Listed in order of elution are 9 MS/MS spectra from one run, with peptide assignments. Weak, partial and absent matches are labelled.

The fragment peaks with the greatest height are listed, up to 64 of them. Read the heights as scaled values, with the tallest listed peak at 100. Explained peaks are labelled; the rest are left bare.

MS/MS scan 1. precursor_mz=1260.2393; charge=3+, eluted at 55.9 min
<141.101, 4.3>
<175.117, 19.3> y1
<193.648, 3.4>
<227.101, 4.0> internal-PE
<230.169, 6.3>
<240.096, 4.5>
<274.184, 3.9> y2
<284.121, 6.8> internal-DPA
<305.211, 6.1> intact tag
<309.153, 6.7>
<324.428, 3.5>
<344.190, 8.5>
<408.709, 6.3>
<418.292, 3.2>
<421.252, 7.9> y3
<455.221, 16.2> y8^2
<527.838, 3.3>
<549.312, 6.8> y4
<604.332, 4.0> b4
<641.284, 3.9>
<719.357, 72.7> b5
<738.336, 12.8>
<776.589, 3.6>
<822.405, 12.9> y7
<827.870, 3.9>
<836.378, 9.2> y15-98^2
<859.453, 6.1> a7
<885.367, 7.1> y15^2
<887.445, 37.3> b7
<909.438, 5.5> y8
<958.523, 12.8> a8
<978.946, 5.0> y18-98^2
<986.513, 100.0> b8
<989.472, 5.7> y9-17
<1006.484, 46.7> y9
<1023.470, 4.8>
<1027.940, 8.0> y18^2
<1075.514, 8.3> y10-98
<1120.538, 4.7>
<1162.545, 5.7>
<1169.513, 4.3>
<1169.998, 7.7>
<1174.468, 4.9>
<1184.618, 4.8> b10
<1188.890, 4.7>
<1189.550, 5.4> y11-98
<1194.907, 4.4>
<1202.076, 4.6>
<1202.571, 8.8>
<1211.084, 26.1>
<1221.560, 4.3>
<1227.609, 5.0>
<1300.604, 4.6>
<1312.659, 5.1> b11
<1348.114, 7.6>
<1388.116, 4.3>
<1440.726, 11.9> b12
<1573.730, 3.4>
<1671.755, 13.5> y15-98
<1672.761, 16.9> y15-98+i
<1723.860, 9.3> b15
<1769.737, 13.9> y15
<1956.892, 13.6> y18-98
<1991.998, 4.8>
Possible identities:
  [+304.2071]-GGQGDPAVPTQQPADPSTPEQQNS[+79.9663]PSGSEQFVR selected as M+1 (99%)
Molecular formula: C149[13C]7H243N44[15N]2O61P

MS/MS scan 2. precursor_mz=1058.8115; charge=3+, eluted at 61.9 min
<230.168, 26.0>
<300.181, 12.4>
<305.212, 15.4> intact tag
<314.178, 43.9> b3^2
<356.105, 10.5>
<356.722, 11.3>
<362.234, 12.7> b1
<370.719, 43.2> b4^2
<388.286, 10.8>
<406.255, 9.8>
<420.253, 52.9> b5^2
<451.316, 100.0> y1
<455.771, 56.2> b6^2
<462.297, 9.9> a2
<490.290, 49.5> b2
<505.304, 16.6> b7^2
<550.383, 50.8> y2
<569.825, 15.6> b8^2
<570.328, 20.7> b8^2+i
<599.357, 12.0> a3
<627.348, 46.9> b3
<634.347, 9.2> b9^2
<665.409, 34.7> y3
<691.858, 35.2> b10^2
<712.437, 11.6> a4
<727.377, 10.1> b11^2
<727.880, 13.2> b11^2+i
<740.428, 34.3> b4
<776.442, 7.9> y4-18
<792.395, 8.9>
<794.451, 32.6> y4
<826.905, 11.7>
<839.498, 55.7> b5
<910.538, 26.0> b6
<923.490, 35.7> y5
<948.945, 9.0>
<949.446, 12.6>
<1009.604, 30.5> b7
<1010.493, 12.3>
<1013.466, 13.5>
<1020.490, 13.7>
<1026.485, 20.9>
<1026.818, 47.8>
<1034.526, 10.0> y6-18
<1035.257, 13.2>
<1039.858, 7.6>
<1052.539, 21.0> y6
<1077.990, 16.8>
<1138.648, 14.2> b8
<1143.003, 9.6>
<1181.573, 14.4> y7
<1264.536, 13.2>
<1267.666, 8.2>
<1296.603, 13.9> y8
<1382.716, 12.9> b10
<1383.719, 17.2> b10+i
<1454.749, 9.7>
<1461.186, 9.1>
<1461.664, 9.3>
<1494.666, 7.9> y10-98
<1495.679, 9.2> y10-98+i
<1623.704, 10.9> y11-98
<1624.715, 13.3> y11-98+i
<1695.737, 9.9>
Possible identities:
  [+304.2071]-GQHLVAVEEDAES[+79.9663]EDEEEEDVK[+304.2071] (99%)
Molecular formula: C117[13C]14H207N28[15N]4O56P
Mass error: -9.3 ppm

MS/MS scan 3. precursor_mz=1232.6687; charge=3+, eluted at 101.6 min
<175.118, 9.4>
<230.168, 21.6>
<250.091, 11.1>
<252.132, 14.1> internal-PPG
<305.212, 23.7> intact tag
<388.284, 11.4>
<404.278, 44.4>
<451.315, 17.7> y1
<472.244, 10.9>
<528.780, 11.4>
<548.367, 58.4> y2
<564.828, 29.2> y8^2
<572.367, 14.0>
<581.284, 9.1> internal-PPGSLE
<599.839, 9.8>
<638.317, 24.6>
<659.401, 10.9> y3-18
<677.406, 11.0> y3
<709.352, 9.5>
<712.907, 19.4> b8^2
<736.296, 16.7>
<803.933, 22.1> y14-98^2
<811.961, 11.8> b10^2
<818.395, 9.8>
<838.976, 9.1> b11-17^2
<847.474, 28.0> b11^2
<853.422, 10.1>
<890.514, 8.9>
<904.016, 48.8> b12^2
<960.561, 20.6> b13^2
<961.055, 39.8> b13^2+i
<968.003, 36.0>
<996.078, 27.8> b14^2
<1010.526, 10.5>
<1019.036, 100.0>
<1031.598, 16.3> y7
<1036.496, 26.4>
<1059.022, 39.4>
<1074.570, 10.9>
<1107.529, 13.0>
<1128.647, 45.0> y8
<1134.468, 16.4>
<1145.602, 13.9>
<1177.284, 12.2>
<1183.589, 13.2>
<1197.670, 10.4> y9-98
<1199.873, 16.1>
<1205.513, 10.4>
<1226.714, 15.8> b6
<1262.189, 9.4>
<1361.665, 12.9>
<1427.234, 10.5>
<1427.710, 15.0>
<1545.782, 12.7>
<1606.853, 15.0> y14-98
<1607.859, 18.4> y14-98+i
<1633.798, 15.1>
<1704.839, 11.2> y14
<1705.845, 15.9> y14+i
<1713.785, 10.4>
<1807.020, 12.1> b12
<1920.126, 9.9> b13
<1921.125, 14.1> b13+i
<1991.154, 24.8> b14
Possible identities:
  [+304.2071]-K[+304.2071]ADTTTPTPTAILAPGSPAS[+79.9663]PPGSLEPK[+304.2071] selected as M+1 (80%)
  [+304.2071]-K[+304.2071]ADTTTPTPTAILAPGS[+79.9663]PASPPGSLEPK[+304.2071] selected as M+1 (10%)

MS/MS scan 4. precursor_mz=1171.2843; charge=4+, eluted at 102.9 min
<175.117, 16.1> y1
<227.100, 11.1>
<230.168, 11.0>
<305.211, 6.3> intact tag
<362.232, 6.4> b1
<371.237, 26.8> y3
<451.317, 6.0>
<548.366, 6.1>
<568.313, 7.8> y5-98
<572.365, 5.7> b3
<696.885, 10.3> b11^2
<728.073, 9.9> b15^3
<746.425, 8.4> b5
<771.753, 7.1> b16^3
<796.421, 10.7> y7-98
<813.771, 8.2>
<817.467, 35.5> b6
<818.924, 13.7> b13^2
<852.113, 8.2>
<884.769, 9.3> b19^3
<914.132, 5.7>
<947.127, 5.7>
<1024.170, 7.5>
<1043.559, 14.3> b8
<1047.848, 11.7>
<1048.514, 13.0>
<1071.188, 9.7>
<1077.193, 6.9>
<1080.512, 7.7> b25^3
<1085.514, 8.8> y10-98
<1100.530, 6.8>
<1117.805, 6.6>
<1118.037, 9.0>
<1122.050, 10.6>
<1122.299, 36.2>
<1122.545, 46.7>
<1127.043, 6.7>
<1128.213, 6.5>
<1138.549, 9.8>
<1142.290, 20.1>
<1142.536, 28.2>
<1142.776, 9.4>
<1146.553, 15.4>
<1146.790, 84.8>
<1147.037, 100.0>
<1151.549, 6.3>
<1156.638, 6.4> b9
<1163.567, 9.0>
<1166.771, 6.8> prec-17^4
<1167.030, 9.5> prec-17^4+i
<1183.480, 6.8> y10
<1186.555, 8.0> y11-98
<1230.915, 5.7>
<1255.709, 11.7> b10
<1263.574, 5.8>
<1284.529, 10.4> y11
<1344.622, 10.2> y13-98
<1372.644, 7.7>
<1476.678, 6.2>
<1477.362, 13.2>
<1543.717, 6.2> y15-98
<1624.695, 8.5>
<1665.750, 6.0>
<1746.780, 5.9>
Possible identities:
  [+304.2071]-GPLSSAPEIVHEDLK[+304.2071]MGS[+79.9663]DGESDQASATSSDEVQS[+79.9663]PVR selected as M+1 (50%)
  [+304.2071]-GPLSSAPEIVHEDLK[+304.2071]MGSDGES[+79.9663]DQASATSSDEVQS[+79.9663]PVR selected as M+1 (45%)

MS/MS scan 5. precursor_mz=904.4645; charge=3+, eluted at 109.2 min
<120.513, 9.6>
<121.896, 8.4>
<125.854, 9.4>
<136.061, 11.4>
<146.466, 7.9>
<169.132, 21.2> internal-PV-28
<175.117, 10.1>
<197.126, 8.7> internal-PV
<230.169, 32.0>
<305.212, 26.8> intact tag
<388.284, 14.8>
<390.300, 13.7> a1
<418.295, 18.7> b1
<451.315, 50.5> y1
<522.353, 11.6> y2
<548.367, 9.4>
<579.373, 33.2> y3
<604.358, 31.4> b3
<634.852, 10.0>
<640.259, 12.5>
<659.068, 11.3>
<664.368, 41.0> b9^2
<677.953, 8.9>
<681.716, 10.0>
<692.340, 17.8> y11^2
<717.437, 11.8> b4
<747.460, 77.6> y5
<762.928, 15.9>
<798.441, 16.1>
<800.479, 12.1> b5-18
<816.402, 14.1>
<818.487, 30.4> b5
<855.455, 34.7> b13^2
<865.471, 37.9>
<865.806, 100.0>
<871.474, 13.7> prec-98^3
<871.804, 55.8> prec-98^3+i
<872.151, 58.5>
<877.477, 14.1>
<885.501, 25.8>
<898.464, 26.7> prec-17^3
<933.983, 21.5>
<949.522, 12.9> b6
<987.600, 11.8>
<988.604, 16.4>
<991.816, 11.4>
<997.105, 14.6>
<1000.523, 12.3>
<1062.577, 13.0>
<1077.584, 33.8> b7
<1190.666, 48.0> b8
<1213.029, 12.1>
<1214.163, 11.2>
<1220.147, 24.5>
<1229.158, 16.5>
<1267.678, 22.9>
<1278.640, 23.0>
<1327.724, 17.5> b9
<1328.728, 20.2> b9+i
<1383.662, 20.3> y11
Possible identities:
  [+304.2071]-LGELTMQLHPVADSS[+79.9663]PAGAK[+304.2071] selected as M+1 (80%)
  [+304.2071]-LGELTMQLHPVADS[+79.9663]SPAGAK[+304.2071] selected as M+1 (20%)

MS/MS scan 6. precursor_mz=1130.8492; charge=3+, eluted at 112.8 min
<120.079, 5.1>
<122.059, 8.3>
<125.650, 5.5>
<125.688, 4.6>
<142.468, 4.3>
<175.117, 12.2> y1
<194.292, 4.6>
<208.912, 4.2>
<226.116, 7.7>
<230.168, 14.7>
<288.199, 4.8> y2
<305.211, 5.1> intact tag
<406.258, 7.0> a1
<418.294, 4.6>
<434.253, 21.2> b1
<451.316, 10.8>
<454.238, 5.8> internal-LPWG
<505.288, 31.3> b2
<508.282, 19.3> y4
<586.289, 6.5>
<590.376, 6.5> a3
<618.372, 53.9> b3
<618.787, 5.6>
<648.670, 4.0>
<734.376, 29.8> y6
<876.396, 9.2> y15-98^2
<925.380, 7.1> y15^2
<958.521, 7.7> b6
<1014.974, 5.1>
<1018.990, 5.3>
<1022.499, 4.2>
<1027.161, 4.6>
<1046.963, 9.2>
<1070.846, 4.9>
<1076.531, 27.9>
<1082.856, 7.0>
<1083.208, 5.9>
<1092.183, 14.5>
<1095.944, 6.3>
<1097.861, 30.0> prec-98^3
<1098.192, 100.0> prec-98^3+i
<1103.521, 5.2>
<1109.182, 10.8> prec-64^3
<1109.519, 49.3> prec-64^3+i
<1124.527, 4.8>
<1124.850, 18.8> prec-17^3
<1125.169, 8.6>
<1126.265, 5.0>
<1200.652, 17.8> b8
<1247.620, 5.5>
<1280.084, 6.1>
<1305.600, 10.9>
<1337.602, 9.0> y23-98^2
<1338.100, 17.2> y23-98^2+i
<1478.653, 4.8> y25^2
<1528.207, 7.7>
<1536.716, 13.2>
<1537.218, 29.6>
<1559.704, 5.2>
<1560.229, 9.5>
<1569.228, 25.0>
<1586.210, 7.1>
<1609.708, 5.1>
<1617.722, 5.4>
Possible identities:
  [+304.2071]-EALPWGLEPQDVQSSDEM[+15.9949]RS[+79.9663]PEGYLR selected as M+1 (50%)
  [+304.2071]-EALPWGLEPQDVQSS[+79.9663]DEM[+15.9949]RSPEGYLR selected as M+1 (15%)
  [+304.2071]-EALPWGLEPQ[+0.9840]DVQS[+79.9663]SDEM[+15.9949]RSPEGYLR (15%)
  [+304.2071]-EALPWGLEPQDVQS[+79.9663]SDEM[+15.9949]RSPEGYLR selected as M+1 (15%)

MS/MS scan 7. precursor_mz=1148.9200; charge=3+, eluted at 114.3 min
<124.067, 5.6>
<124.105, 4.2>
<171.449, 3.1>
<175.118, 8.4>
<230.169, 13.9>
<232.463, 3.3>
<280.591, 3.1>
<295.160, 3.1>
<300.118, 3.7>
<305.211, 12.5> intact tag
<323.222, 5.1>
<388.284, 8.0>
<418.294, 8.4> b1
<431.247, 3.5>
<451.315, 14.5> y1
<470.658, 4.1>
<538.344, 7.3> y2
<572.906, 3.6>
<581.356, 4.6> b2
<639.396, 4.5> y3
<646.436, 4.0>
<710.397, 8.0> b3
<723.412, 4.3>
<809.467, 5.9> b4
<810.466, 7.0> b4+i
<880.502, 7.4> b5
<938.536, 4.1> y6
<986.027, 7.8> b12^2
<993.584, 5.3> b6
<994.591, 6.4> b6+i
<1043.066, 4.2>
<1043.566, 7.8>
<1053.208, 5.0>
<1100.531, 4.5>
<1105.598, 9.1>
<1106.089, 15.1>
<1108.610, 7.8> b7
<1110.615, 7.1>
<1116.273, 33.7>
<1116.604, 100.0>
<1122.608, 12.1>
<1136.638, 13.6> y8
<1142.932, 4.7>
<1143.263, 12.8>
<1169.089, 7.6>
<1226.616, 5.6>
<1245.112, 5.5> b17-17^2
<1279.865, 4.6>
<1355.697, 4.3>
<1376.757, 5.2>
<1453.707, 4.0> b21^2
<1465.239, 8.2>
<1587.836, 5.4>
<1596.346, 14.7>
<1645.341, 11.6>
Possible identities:
  [+304.2071]-LYEVAIDGK[+304.2071]EEDLGS[+79.9663]PTGELTSK[+304.2071] selected as M+1 (99%)
Molecular formula: C130[13C]21H247N28[15N]6O53P

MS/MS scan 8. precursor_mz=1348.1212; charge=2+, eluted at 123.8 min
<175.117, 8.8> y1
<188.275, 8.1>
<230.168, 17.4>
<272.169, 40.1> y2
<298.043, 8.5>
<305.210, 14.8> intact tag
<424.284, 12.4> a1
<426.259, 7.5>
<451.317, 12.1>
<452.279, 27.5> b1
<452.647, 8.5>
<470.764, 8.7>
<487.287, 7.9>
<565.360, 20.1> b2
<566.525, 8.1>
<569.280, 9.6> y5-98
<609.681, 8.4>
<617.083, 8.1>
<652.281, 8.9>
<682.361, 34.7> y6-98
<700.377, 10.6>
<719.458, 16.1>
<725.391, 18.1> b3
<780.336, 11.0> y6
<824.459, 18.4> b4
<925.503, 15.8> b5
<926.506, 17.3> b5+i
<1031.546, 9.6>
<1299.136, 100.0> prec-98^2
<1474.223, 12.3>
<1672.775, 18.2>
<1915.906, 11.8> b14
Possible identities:
  [+304.2071]-FIC[+57.0215]VTPTTC[+57.0215]SN[+0.9840]TIDLPMS[+79.9663]PR (70%)
  [+304.2071]-FIC[+57.0215]VTPTTC[+57.0215]SNTIDLPMS[+79.9663]PR selected as M+1 (20%)

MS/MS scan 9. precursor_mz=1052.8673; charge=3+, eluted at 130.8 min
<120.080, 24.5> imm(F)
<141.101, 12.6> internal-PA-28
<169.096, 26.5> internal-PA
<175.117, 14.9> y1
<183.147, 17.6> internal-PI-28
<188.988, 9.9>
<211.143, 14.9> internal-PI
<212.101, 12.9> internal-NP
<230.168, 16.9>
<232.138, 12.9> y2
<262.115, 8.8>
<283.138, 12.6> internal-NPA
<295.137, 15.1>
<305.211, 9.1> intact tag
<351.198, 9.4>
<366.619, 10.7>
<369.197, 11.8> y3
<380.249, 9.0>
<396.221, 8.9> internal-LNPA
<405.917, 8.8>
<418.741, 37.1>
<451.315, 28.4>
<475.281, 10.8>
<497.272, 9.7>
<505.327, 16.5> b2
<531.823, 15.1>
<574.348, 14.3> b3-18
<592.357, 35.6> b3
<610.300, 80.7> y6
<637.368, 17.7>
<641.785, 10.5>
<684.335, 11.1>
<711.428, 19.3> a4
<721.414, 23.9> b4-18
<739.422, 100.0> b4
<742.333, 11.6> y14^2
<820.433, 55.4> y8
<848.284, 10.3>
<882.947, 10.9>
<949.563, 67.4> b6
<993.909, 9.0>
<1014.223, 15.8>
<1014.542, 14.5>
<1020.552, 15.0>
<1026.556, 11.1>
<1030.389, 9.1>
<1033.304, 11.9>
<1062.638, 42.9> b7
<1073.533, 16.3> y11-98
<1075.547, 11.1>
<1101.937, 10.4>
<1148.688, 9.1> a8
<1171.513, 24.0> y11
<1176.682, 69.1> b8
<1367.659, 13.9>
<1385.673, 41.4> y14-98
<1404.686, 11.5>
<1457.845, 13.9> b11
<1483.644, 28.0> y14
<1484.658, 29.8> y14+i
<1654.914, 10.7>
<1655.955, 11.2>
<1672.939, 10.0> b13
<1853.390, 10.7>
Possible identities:
  [+304.2071]-SLSFPILNPALSQPSQPSS[+79.9663]PLPGSHGR selected as M+1 (90%)
  [+304.2071]-SLSFPILNPALSQPSQPS[+79.9663]SPLPGSHGR selected as M+1 (10%)
Molecular formula: C131[13C]7H221N36[15N]2O44P

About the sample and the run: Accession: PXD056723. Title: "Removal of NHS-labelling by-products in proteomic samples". Species in the dataset: Homo sapiens and Bos taurus. Conditions of this sample: strain: Expi293; material: cell line tryptic peptides; treatment: pooled quench conditions; extract: phosphopeptide enriched (Zr IMAC); pooled channels: Tris, hydroxylamine, methylamine quench. Proteins were digested with trypsin. Setup: Orbitrap Ascend, HCD.